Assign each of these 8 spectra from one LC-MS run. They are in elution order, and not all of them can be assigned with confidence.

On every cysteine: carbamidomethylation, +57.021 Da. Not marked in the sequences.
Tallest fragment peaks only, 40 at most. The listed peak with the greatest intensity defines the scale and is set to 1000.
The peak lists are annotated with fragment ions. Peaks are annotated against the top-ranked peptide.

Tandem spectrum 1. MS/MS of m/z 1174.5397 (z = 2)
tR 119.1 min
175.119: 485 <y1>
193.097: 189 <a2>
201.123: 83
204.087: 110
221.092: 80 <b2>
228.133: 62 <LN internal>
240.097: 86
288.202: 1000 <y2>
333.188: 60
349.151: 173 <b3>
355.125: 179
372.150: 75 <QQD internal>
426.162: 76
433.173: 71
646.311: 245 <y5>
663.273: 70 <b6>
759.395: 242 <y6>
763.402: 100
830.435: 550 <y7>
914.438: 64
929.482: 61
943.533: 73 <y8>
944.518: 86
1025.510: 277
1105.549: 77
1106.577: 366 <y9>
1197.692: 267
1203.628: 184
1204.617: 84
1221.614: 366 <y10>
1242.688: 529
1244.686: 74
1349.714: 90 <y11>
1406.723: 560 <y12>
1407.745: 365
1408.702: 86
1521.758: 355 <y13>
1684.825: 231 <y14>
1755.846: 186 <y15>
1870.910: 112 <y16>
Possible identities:
1. GYQQDAYDGKDYIALNEDLR as its M+1 isotope (probable)
Modified residues: none; Measured neutral mass: 2347.065 Da (M+1 peak); Residues whose order the peaks leave open: G1-Y2, N16-D18

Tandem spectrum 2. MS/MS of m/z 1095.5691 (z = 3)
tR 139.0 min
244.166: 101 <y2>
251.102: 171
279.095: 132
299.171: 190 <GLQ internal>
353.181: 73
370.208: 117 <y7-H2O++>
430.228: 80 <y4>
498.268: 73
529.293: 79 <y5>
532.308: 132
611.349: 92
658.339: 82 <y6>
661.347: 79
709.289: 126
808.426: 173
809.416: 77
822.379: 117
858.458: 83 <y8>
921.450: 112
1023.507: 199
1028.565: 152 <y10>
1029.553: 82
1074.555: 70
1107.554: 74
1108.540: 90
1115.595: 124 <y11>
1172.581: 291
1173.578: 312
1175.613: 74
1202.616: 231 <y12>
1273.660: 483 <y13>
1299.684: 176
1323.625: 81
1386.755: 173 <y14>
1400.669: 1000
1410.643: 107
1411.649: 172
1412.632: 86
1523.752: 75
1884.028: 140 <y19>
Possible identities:
1. FMKKNHEEEVKGLQAQIASSGLTVEVDAPK as its M+1 isotope (uncertain)
2. FMKKN(deam)HEEEVKGLQAQIASSGLTVEVDAPK (outside chance)
3. FMKKNHEEEVKGLQ(deam)AQIASSGLTVEVDAPK (outside chance)
Measured neutral mass: 3283.685 Da (M+1 peak)

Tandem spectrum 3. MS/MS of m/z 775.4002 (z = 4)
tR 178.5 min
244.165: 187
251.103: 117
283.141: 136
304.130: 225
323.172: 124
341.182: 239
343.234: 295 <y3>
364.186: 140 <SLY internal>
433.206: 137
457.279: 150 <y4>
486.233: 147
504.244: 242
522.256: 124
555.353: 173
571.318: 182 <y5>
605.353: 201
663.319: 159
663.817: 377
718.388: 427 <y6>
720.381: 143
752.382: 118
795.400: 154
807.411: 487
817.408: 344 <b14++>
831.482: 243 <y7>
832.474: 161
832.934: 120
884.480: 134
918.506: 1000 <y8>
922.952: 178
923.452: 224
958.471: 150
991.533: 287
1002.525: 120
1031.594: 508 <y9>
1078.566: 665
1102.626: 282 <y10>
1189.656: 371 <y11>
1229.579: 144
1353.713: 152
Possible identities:
1. VN(deam)DFCPTVPKMKKSLYSAISLFNNPVK (probable)
Modified residues: deamidation on N2; Measured neutral mass: 3097.572 Da; Residues whose order the peaks leave open: V1-S14, L15-Y16, P25-K27

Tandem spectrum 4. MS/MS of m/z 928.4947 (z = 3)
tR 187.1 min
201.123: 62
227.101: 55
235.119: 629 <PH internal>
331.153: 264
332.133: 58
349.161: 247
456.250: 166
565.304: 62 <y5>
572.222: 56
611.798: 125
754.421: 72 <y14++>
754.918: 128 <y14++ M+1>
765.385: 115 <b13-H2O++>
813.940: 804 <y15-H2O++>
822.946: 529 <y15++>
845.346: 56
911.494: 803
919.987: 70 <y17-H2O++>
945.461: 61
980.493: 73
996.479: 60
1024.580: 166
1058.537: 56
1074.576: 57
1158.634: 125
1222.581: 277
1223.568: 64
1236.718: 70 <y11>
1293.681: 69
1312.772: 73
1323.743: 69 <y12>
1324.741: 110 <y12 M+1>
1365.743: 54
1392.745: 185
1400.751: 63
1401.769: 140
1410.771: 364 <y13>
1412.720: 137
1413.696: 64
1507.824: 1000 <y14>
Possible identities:
1. VRMRDLRN(deam)PHPSSAFLNLIGFVSR (favoured)
2. VRMRDLRNPHPSSAFLNLIGFVSR as its M+1 isotope (outside chance)
The 1 Da shift has two readings: isotope or deamidation.
Measured neutral mass: 2782.462 Da

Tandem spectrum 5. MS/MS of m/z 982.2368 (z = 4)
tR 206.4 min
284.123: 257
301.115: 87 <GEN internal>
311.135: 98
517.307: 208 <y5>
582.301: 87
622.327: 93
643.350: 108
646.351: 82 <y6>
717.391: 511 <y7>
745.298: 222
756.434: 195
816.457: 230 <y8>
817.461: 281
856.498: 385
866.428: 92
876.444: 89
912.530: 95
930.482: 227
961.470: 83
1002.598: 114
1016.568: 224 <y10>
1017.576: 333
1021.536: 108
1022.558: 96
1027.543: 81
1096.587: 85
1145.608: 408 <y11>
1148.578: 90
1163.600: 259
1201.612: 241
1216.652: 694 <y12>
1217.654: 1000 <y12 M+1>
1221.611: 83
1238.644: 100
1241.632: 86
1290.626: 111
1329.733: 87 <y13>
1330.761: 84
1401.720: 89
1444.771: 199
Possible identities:
1. ENKTPQGREYGMIYLGKDTN(deam)GENIAESLVAEGLATR (outside chance)
2. ENKTPQGREYGMIYLGKDTNGEN(deam)IAESLVAEGLATR (outside chance)
3. EN(deam)KTPQGREYGMIYLGKDTNGENIAESLVAEGLATR (outside chance)
These differ only in where the modification sits.
Measured neutral mass: 3924.918 Da

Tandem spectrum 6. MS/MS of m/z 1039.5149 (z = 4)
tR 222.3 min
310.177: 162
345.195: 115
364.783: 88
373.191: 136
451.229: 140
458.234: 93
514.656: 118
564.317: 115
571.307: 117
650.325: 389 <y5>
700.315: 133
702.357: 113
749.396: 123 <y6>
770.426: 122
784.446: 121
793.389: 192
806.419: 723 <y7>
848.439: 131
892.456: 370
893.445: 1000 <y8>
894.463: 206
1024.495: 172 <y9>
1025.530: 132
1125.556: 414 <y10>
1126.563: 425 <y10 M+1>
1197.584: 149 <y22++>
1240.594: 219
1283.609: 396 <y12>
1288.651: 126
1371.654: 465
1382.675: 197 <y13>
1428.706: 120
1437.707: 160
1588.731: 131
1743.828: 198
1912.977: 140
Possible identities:
1. EALYDICSRTLKLPTPTYGDLN(deam)HLVSATMSGVTTCLR (probable)
2. EALYDICSRTLKLPTPTYGDLNHLVSATMSGVTTCLR as its M+1 isotope (outside chance)
The 1 Da shift has two readings: isotope or deamidation.
Modified residues: deamidation on N22; Measured neutral mass: 4154.030 Da; Residues whose order the peaks leave open: E1-T15, P16-L24, S26-A27, T33-R37

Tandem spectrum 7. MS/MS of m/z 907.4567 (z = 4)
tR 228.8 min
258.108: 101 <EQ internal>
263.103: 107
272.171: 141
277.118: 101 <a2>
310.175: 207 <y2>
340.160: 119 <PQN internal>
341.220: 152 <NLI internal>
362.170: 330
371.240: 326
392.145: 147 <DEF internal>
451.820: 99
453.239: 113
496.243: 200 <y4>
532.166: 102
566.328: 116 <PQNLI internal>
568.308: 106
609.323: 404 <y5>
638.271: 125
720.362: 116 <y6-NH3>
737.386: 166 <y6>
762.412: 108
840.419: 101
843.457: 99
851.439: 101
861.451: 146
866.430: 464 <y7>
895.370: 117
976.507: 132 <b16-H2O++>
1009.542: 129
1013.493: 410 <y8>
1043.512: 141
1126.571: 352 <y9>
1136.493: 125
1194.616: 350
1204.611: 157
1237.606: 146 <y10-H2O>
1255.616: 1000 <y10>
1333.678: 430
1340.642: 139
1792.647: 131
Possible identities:
1. (ac)-FDEFKPLVEEPQNLIKQNCELFEQLGEYK (uncertain)
2. FDEFKPLVEEPQNLIK(ac)QNCELFEQLGEYK (outside chance)
3. FDEFK(ac)PLVEEPQNLIKQNCELFEQLGEYK (outside chance)
These differ only in where the modification sits.
Measured neutral mass: 3625.798 Da

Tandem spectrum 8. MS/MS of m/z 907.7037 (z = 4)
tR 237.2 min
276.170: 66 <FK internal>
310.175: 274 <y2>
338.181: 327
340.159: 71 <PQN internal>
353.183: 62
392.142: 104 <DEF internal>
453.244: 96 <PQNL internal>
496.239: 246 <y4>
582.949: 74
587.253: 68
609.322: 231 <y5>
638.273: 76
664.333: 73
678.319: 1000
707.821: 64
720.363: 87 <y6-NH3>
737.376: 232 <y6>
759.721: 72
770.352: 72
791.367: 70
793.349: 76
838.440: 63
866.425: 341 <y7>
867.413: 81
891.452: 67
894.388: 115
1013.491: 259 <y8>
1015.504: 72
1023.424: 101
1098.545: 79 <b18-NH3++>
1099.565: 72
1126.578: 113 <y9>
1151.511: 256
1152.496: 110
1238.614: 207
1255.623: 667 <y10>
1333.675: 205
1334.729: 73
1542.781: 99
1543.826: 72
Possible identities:
1. (carb)-FDEFKPLVEEPQNLIKQNCELFEQLGEYK (probable)
Modified residues: carbamylation on the N-terminus; Measured neutral mass: 3626.786 Da; Residues whose order the peaks leave open: F1-C19, G26-E27, Y28-K29

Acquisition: The sample comes from Homo sapiens. Sample conditions: material: colon mucosa biopsy; clinical group: rheumatoid arthritis, gastrointestinal healthy; method: label-free LC-MS/MS, Q Exactive Plus, positive DDA. MS/MS fragmentation: HCD.